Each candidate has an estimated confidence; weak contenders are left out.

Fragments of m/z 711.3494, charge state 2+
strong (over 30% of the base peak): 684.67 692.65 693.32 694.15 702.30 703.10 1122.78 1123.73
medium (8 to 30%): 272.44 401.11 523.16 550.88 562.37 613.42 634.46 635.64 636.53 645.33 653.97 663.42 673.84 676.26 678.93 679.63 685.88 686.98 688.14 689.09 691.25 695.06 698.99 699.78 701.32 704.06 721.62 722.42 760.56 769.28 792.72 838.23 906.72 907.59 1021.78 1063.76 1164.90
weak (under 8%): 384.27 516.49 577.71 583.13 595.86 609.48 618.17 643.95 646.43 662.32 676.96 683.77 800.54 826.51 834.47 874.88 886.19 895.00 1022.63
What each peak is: a2 272.44; y12-H2O++ 609.48; b5-NH3 613.42; y6 634.46; b6 701.32; precursor-H2O++ 702.30; y7 721.62; y8 792.72; y9 906.72; y10 1021.78; y10 iso1 1022.63; y11 1122.78; y11 iso1 1123.73
Sequence: WLTDNASTEVASK, 99%
Mods: none; Chemical formula: C61H96N16O23; Bonds covered: 6 of 12; Measured neutral mass: 1420.684 Da

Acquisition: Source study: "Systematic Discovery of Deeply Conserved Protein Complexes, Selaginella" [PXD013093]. organism=Selaginella moellendorffii. Sample conditions: run type: fraction series; material: green tissue; extract: native protein extract, size exclusion chromatography; fraction: SEC fraction 03. The protease here was trypsin. The instrument was Orbitrap Fusion Lumos. Fragment masses are of low resolution, good to about 0.5 m/z.